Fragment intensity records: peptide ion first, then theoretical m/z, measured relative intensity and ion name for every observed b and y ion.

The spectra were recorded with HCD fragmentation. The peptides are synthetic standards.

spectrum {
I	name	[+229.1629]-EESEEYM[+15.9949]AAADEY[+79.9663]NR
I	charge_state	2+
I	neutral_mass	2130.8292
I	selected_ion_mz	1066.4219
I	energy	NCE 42
mz,relative abundance,Ion
175.119,869,y(1)
289.162,200,y(2)
359.213,969,b(1)
488.255,809,b(2)
532.192,350,y(3)
575.287,390,b(3)
661.234,869,y(4)
704.330,909,b(4)
776.261,130,y(5)
833.373,999,b(5)
847.298,150,y(6)
918.335,200,y(7)
989.372,250,y(8)
996.436,350,b(6)
}

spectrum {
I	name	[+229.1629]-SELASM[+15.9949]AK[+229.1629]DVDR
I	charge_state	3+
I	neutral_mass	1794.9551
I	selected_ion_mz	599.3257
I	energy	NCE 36
mz,relative abundance,Ion
175.119,999,y(1)
317.202,53,b(1)
389.214,631,y(3)
446.245,210,b(2)
466.772,105,y(6)++
559.329,210,b(3)
630.366,210,b(4)
704.381,210,b(9)++
717.398,105,b(5)
811.429,210,b(11)++
}

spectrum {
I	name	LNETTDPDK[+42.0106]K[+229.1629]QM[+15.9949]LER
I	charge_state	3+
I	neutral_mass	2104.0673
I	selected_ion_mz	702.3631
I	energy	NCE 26
mz,relative abundance,Ion
175.119,100,y(1)
228.134,240,b(2)
357.177,130,b(3)
458.225,60,b(4)
610.355,110,y(7)++
716.395,999,y(9)++
773.908,220,y(10)++
824.432,519,y(11)++
874.956,420,y(12)++
939.477,460,y(13)++
996.499,60,y(14)++
}

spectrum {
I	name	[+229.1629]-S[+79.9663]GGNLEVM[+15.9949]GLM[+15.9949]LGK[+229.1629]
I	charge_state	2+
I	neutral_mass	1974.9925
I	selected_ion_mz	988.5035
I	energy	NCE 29
mz,relative abundance,Ion
376.276,719,y(1)
397.169,999,b(1)
433.297,999,y(2)
454.190,80,b(2)
511.211,170,b(3)
546.381,579,y(3)
625.254,400,b(4)
693.417,390,y(4)
738.339,440,b(5)
806.501,120,y(5)
863.522,500,y(6)
867.381,759,b(6)
966.450,619,b(7)
1010.558,350,y(7)
1109.626,250,y(8)
1113.485,120,b(8)
1238.669,130,y(9)
1283.590,130,b(10)
1351.753,110,y(10)
1579.839,130,y(13)
}

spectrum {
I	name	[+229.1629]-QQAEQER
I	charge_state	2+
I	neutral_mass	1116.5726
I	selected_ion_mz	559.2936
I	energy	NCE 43
mz,relative abundance,Ion
175.119,999,y(1)
358.229,480,b(1)
432.220,240,y(3)
486.287,559,b(2)
557.324,539,b(3)
632.300,120,y(5)
686.367,639,b(4)
760.358,310,y(6)
814.426,210,b(5)
943.468,180,b(6)
}

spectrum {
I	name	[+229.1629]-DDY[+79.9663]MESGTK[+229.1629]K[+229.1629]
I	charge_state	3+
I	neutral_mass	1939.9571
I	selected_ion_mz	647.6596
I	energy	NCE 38
mz,relative abundance,Ion
345.197,519,b(1)
367.270,170,y(2)++
376.276,529,y(1)
417.794,200,y(3)++
446.305,509,y(4)++
460.224,829,b(2)
489.821,999,y(5)++
554.342,190,y(6)++
619.863,210,y(7)++
703.254,230,b(3)
733.534,70,y(2)
741.377,470,y(8)++
783.352,170,b(9)++
798.891,360,y(9)++
834.294,140,b(4)
963.337,290,b(5)
978.635,80,y(5)
}

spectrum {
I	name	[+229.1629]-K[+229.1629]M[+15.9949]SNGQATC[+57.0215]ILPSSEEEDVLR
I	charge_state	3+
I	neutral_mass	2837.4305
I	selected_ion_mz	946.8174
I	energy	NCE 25
mz,relative abundance,Ion
175.119,30,y(1)
288.203,10,y(2)
387.271,70,y(3)
502.298,20,y(4)
560.813,60,b(6)++
580.775,130,y(10)++
596.331,100,b(7)++
631.341,30,y(5)
637.317,50,y(11)++
646.855,130,b(8)++
726.871,180,b(9)++
760.384,30,y(6)
783.413,420,b(10)++
839.955,999,b(11)++
888.481,10,b(12)++
931.997,10,b(13)++
935.538,20,b(4)
975.513,10,b(14)++
976.458,30,y(8)
1040.034,20,b(15)++
1063.490,40,y(9)
1104.556,10,b(16)++
1120.619,20,b(6)
1160.543,809,y(10)
1191.656,20,b(7)
1226.590,50,b(18)++
1273.627,180,y(11)
1276.125,10,b(19)++
1332.667,10,b(20)++
1386.711,40,y(12)
1546.742,30,y(13)
1565.818,10,b(10)
1647.789,20,y(14)
1678.902,20,b(11)
1718.827,10,y(15)
}

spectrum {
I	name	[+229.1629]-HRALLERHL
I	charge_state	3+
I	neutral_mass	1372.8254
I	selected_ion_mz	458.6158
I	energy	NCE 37
mz,relative abundance,Ion
132.102,154,y(1)
262.169,577,b(2)++
269.161,730,y(2)
354.229,192,b(4)++
367.229,192,b(1)
410.771,307,b(5)++
425.262,230,y(3)
475.293,999,b(6)++
553.343,692,b(7)++
554.305,692,y(4)
667.389,615,y(5)
780.473,269,y(6)
851.510,346,y(7)
949.578,192,b(6)
}

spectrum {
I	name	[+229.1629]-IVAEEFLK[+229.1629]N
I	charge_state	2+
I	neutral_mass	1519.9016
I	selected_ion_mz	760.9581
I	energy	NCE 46
mz,relative abundance,Ion
343.254,999,b(1)
442.323,480,b(2)
490.319,150,y(2)
513.360,330,b(3)
603.403,40,y(3)
642.402,340,b(4)
750.471,30,y(4)
771.445,330,b(5)
879.514,10,y(5)
918.513,90,b(6)
1031.597,10,b(7)
}

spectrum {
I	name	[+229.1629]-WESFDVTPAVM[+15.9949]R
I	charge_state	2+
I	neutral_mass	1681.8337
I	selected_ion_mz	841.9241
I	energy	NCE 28
mz,relative abundance,Ion
175.119,666,y(1)
416.250,666,b(1)
545.292,666,b(2)
789.429,666,y(7)
894.419,999,b(5)
1094.536,333,b(7)
}

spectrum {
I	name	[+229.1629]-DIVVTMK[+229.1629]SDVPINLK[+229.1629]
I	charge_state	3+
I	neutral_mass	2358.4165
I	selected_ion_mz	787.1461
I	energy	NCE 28
mz,relative abundance,Ion
724.415,999,b(9)++
773.949,599,b(10)++
813.540,400,y(5)
912.608,200,y(6)
}

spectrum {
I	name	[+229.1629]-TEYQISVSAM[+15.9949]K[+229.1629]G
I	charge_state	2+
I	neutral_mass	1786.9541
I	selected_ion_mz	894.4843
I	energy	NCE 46
mz,relative abundance,Ion
331.218,360,b(1)
433.297,240,y(2)
460.260,999,b(2)
623.324,639,b(3)
751.382,949,b(4)
837.470,30,y(6)
864.466,280,b(5)
924.502,20,y(7)
951.498,260,b(6)
1050.567,50,b(7)
1137.599,60,b(8)
1208.636,20,b(9)
}

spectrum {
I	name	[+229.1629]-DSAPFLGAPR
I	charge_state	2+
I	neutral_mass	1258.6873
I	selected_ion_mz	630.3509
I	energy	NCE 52
mz,relative abundance,Ion
175.119,330,y(1)
272.172,250,y(2)
343.209,60,y(3)
345.197,559,b(1)
400.230,90,y(4)
432.229,539,b(2)
503.266,999,b(3)
513.314,50,y(5)
600.319,190,b(4)
660.383,30,y(6)
747.387,270,b(5)
757.436,50,y(7)
828.473,20,y(8)
860.472,20,b(6)
915.505,90,y(9)
917.493,20,b(7)
}